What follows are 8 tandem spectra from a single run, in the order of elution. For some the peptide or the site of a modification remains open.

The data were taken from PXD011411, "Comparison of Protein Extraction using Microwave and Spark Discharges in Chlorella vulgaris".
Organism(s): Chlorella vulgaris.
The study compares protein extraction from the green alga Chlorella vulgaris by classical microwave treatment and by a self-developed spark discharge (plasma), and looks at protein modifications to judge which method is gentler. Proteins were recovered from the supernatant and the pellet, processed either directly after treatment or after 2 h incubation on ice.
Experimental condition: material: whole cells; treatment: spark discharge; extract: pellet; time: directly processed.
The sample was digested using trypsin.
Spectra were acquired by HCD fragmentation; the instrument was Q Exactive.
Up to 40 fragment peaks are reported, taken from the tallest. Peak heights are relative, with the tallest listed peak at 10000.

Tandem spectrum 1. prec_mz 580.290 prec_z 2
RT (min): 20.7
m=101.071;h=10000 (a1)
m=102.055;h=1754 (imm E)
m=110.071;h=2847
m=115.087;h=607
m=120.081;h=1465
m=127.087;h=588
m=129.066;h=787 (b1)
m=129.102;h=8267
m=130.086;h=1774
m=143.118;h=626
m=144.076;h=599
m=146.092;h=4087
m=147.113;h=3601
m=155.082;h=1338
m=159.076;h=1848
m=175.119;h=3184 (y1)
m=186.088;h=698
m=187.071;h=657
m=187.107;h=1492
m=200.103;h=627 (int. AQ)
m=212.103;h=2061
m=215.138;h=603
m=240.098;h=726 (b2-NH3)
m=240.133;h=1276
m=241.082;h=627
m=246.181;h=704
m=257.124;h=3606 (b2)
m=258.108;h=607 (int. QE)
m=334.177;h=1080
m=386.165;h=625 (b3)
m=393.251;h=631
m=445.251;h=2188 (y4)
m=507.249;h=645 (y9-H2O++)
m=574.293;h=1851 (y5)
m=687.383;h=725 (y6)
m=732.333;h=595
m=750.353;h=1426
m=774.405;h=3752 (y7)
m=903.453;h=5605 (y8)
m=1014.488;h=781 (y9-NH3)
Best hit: (+57.02)-AQESLEAAQR (strong, 85%); alternatively other (very weak, 15%)

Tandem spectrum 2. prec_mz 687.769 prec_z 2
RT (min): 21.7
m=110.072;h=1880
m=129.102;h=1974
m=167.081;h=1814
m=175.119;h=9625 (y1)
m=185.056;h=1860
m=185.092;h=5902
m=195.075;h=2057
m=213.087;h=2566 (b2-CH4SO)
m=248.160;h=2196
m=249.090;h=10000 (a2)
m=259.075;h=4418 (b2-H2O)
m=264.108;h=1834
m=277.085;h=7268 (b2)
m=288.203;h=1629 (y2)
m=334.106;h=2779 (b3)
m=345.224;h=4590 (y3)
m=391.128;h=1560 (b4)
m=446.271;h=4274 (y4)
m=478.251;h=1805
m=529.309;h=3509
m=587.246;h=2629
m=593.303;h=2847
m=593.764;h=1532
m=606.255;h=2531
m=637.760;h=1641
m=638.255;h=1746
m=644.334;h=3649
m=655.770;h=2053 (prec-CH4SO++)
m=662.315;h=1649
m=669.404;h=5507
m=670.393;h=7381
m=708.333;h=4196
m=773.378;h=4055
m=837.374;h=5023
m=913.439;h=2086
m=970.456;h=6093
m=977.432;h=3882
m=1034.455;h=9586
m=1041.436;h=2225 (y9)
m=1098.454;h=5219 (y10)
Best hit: M(+15.99)EGGMEDM(+31.99)TGIR (weak, 45%); alternatively M(+15.99)EGGM(+31.99)EDMTGIR (weak, 40%); alternatively other (very weak, 15%)

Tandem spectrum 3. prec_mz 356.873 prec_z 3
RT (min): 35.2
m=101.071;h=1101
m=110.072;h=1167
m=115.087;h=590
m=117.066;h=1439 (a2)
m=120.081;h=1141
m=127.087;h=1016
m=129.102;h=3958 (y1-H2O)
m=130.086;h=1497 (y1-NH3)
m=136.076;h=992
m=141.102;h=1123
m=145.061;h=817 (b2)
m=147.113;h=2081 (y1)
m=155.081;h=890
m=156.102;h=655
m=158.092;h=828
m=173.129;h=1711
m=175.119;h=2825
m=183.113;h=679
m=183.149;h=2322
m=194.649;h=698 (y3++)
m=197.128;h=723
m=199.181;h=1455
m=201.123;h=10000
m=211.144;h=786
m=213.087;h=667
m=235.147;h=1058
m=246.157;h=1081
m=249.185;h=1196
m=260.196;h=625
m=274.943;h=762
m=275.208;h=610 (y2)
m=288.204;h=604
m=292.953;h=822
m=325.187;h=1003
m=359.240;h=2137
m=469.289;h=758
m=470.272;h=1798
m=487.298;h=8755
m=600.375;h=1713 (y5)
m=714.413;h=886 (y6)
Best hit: SGPINPDIKK (strong, 90%)

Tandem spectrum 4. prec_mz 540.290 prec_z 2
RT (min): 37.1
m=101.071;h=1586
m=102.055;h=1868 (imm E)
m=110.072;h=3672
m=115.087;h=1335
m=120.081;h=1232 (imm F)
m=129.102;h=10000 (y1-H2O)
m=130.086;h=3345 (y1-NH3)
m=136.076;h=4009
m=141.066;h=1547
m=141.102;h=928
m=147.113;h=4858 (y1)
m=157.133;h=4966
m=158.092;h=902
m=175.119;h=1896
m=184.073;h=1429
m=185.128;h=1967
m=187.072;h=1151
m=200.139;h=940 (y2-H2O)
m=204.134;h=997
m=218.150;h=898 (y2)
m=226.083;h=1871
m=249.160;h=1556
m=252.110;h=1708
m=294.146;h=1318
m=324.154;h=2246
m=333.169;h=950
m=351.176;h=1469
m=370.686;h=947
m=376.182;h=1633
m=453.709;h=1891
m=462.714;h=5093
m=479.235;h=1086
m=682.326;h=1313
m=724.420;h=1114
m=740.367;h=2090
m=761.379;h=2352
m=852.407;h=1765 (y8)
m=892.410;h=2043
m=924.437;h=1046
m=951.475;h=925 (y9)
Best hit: KVGETFEAAK (strong, 90%)

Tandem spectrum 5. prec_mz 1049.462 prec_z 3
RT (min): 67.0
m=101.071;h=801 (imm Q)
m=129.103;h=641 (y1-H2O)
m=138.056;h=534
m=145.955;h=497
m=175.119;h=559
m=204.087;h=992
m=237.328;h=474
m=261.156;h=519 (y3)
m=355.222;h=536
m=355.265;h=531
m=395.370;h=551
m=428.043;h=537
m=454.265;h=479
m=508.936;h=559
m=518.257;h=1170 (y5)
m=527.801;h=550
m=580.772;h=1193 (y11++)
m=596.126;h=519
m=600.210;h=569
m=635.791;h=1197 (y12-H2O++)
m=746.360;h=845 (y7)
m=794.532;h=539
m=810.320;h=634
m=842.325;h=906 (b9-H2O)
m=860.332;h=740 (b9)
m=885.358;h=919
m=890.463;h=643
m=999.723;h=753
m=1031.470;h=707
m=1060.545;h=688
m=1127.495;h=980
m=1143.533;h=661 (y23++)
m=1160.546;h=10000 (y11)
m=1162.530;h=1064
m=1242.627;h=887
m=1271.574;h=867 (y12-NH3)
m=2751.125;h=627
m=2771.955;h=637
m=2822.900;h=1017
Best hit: AAGDSNESQPAAGDESEAGLQPSTEEVQEGGK as its M+1 isotope (weak, 60%); alternatively other (weak, 40%)

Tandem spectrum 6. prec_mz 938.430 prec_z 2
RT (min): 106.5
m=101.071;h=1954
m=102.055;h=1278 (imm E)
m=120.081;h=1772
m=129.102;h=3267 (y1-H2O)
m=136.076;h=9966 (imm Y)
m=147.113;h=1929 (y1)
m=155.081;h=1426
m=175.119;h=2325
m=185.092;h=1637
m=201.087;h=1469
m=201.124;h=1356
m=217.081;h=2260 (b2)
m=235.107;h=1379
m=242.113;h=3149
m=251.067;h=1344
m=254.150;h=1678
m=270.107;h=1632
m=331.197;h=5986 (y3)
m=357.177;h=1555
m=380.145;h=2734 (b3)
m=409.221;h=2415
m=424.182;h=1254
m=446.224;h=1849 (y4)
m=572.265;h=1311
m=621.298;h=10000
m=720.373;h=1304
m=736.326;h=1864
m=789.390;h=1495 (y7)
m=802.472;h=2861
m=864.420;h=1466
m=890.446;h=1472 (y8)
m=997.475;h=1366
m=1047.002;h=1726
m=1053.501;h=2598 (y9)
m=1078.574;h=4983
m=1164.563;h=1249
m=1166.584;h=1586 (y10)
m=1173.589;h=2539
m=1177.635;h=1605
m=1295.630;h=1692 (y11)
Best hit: TDYAEELYTTELDPSK as its M+1 isotope (very strong, 99%)

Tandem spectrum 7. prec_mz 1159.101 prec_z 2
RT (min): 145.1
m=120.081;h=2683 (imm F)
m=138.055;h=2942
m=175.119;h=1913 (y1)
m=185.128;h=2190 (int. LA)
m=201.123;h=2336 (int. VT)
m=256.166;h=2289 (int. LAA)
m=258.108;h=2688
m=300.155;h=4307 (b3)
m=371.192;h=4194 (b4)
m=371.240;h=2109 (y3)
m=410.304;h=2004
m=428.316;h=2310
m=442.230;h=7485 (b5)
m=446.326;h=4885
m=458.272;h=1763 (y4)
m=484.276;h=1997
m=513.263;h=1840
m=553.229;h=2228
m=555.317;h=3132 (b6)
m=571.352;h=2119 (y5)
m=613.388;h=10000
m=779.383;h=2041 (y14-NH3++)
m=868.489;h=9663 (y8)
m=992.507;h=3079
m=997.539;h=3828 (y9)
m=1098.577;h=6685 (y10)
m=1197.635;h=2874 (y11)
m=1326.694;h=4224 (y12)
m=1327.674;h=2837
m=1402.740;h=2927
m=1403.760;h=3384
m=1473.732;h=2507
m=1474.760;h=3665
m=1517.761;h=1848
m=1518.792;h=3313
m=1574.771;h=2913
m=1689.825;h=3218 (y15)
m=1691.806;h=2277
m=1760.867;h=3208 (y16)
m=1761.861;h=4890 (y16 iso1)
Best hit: ADLAALAN(+0.98)TFEVTEPAELSPVR as its M+2 isotope (strong, 90%)

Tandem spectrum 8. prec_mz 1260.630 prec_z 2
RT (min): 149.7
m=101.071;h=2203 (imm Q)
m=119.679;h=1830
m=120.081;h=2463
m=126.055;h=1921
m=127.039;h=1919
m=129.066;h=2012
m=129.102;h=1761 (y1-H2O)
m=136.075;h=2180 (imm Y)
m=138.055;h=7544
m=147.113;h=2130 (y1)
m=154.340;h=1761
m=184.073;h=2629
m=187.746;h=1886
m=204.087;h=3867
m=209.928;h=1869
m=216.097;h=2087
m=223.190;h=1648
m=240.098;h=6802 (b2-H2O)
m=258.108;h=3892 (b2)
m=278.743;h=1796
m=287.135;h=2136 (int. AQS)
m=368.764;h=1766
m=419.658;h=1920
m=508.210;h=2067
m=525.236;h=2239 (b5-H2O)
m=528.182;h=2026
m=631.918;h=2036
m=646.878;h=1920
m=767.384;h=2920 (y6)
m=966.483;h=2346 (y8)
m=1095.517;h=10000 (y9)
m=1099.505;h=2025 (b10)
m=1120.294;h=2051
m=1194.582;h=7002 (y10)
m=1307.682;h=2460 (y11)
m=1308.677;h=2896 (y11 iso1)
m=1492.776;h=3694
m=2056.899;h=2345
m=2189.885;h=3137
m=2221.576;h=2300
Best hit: EQIDGEDLQALLVEAQSEQYLK as its M+1 isotope (strong, 90%)